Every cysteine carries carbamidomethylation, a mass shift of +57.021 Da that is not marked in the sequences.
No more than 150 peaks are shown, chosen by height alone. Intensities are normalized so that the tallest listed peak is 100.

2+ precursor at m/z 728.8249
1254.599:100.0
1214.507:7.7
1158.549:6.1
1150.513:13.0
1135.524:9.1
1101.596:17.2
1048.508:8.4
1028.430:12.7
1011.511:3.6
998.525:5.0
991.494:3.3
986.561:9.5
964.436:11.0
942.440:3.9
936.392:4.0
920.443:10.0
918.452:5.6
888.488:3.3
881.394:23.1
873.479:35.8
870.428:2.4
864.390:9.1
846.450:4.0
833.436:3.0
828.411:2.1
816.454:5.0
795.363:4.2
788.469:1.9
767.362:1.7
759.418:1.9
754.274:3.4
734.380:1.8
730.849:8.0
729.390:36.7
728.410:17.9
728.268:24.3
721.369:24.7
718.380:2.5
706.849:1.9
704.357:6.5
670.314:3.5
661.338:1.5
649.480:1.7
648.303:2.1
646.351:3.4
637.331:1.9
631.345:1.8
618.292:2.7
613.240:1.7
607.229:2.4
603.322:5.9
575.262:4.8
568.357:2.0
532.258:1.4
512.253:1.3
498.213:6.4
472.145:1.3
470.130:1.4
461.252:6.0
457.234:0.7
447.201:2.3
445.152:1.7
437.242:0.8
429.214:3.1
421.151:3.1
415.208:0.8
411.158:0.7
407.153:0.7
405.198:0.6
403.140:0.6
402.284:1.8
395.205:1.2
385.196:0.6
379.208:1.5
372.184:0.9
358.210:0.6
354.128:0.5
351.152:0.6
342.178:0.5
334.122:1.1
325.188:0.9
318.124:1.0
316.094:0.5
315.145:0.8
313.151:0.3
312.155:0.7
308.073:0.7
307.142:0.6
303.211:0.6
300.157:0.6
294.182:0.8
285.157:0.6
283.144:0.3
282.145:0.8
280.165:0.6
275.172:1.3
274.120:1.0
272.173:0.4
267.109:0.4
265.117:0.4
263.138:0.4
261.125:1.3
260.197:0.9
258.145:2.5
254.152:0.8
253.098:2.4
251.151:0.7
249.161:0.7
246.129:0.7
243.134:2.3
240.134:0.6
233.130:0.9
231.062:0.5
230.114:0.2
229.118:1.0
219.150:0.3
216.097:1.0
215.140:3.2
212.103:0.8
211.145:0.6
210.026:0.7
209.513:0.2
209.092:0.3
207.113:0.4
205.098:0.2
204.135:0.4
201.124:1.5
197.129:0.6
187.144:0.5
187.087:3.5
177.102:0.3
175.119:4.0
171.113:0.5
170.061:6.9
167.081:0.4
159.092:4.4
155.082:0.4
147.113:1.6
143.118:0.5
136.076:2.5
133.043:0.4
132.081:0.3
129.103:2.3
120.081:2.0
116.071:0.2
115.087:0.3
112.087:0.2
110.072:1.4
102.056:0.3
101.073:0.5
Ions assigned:
101.073,imm Q
102.056,imm E
129.103,y1-H2O
133.043,imm C(cam)
136.076,imm Y
147.113,y1
159.092,imm W
215.140,a2
243.134,b2
258.145,y2-NH3
275.172,y2
429.214,b3
461.252,y3
512.253,b4-CH4SO
721.369,y5
881.394,y6
964.436,y7-CH4SO
1028.430,y7
1150.513,y8-CH4SO
1214.507,y8
Suggested sequence: IEWM[Oxidation]CPYWQK
How sure: confident, 99%
Mods: oxidation on M4
Elemental formula: C68H93N15O17S2
Theoretical neutral mass: 1455.6315 Da
Precursor error: +2.6 ppm
Protein match: Lysine decarboxylase domain-containing protein (BN1205_060750, B9Q6L3)
Residues: 137-146
Protein's organism: Toxoplasma gondii
Observed mass: 1455.635 Da
Residues the ladder does not order: I1-E2, P6-Y7

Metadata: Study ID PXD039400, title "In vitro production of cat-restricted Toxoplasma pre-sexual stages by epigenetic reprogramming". Organisms in this study: Homo sapiens and Toxoplasma gondii RH. The sample: strain: RH AP2XII-1 mAID / AP2XI-2 mAID; material: infected human foreskin fibroblast cells; genotype: AP2XII-1 and AP2XI-2 conditional double knockdown (auxin-inducible degron); treatment: indole-3-acetic acid (AP2 depletion); time: 48 h; medium: DMEM with 10% fetal bovine serum. Proteolysis: trypsin. Mass spectrometer: Q Exactive HF.